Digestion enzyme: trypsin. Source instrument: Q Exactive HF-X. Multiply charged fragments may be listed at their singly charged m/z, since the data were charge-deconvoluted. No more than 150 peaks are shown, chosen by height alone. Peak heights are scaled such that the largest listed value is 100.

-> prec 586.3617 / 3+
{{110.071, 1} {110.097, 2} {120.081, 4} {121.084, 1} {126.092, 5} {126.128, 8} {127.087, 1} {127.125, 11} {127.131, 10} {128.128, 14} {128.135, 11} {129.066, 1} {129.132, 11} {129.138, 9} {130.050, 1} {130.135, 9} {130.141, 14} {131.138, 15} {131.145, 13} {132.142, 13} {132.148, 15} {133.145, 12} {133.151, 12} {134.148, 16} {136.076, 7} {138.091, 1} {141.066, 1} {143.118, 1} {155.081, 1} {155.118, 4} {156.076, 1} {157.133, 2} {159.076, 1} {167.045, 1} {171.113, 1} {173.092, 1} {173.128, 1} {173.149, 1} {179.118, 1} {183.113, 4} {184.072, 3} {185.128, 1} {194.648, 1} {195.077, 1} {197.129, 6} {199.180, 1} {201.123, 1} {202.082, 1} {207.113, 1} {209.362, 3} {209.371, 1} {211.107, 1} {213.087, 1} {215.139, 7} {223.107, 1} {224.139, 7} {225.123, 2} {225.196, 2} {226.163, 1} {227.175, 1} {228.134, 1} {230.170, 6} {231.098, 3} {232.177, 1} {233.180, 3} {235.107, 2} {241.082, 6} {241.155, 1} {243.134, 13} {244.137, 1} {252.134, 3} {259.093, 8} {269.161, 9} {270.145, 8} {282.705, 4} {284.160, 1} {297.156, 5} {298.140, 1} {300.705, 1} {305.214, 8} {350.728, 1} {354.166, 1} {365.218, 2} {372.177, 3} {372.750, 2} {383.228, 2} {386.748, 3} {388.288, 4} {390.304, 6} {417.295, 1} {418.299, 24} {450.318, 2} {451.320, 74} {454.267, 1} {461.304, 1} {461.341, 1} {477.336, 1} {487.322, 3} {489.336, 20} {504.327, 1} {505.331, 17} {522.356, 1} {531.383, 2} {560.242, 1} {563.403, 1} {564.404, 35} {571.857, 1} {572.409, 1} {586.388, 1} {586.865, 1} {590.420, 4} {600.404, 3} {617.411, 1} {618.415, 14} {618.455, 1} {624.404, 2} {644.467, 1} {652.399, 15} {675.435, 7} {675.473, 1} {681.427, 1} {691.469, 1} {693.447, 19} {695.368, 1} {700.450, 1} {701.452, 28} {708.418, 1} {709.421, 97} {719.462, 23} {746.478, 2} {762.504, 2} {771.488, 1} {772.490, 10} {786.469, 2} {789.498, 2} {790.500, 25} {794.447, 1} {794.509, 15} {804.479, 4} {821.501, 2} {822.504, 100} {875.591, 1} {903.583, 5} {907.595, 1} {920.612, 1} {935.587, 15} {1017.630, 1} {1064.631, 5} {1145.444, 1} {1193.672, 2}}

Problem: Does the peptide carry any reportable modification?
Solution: Yes, this peptide carries a TMTpro tag on the N-terminus and a TMTpro tag on K10.

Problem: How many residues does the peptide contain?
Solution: Its length is 10 residues.

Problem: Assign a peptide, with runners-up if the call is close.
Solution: (tmtpro)-LAYGLLEELK(tmtpro)
Conf.: 99%
Competing matches: nothing close

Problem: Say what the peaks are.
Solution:
tag reporter: 126.13
tag reporter: 127.13
tag reporter: 127.13
tag reporter: 128.13
tag reporter: 128.14
tag reporter: 129.13
tag reporter: 129.14
tag reporter: 130.14
tag reporter: 130.14
tag reporter: 131.14
tag reporter: 131.15
tag reporter: 132.14
tag reporter: 132.15
tag reporter: 133.15
tag reporter: 133.15
tag reporter: 134.15
Imm-Y: 136.08
internal GL-CO: 143.12
internal GL: 171.11
internal LL-CO: 199.18
internal AY-CO: 207.11
internal LE-CO: 215.14
internal LE-H2O: 225.12
y1++: 226.16
internal LL: 227.18
internal EE-CO: 231.10
internal AY: 235.11
internal EE-H2O: 241.08
internal LE: 243.13
internal LE 13C: 244.14
internal EE: 259.09
y2++: 282.71
whole tag: 305.21
internal LEE-H2O: 354.17
internal LEE: 372.18
a1: 390.30
b1: 418.30
y1: 451.32
a2: 461.34
b2: 489.34
y2: 564.40
a3: 624.40
b3: 652.40
y3-H2O: 675.44
a4: 681.43
y3: 693.45
b4: 709.42
a5: 794.51
y4-H2O: 804.48
b5: 822.50
a6: 907.60
b6: 935.59
b7: 1064.63
b8: 1193.67